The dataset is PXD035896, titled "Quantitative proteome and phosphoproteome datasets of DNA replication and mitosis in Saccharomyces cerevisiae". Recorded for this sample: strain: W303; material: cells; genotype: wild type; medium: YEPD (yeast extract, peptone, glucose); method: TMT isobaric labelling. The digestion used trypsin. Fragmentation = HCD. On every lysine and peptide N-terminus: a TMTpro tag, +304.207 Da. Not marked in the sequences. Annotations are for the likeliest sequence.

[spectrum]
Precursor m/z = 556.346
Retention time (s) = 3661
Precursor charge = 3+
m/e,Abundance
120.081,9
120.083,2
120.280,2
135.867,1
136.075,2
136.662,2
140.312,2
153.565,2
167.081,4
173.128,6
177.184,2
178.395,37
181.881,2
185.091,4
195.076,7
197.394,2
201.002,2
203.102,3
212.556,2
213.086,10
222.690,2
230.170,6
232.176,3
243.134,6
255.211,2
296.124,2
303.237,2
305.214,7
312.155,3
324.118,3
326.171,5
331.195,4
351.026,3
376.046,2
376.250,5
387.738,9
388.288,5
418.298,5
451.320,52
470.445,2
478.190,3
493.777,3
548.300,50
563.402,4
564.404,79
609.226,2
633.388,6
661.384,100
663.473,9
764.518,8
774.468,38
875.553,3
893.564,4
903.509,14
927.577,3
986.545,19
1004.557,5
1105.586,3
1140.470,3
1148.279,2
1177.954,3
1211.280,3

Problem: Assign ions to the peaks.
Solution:
661.384  b4
564.404  y2
451.320  y1
548.300  b3
774.468  b5
986.545  b7-H2O
903.509  b6
663.473  y3
764.518  y4
305.214  whole tag
243.134  internal-IE
633.388  a4
1004.557  b7
376.250  b1
893.564  y5
875.553  y5-H2O

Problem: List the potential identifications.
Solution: AGDIIETVLK
Posterior probability: 99%

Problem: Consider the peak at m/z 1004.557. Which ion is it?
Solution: The peak at m/z 1004.557 comes from b7, that is, the first 7 residues (AGDIIET), charge 1+.

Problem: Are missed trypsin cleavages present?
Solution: The peptide contains none.